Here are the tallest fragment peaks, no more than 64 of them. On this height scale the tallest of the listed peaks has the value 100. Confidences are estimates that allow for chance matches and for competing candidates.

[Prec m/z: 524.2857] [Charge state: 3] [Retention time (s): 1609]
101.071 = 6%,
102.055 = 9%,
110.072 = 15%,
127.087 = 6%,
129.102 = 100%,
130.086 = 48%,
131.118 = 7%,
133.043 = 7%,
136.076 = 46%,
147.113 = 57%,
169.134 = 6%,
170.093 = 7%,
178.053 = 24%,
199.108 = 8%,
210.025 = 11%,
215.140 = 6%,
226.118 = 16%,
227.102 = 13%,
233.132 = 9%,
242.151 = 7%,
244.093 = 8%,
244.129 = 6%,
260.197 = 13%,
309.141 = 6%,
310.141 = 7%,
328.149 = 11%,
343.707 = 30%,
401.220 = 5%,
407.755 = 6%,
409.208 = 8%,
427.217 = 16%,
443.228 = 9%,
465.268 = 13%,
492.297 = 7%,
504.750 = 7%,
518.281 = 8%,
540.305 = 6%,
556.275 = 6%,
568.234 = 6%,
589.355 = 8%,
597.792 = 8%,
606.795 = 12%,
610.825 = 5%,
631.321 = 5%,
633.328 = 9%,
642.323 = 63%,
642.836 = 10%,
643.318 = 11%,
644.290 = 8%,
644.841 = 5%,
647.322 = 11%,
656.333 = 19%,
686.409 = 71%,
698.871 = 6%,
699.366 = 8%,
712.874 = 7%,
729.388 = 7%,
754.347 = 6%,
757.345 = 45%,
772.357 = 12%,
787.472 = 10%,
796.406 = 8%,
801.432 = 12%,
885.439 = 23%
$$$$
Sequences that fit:
  IQREDDKPETVIK (prob. 99%)
Modified residues: none
Mass error: -0.6 ppm
Matched intensity: 67%
Backbone bonds with an ion: 10 of 12
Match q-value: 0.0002
Protein: GTP:AMP phosphotransferase AK3, mitochondrial (AK3, Q9UIJ7)
Location: 159-171
Protein's organism: Homo sapiens
Measured neutral mass: 1569.835 Da
Specificity: one end was not made by the enzyme
Peak annotations:
ion	m/z
y1	147.113
y2	260.197
y5	589.355
y6	686.409
y6 2+	343.707
y7 2+	407.755
y8 2+	465.268
y12 2+	729.388
b2	242.151
b5	642.323
b6	757.345
b7	885.439
b7 2+	443.228
b9 2+	556.275
b10 2+	606.795
b11 2+	656.333
b12 2+	712.874
y1-H2O	129.102
y1-NH3	130.086
b10-H2O 2+	597.792
b11-H2O 2+	647.322
precursor-H2O 3+	518.281
internal PE-CO	199.108
internal PE	227.102
internal DK	244.129
internal PET-H2O	310.141
internal PET	328.149
internal PETV	427.217
internal PETVI	540.305
imm. Q	101.071
imm. E	102.055

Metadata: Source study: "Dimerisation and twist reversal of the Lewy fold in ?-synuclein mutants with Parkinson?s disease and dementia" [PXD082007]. Origin (species): Homo sapiens. Recorded for this sample: material: brain; extract: sarkosyl-insoluble fraction; method: label-free LC-MS/MS, Q Exactive Plus. Digestion: trypsin. Note that fragmentation was by HCD.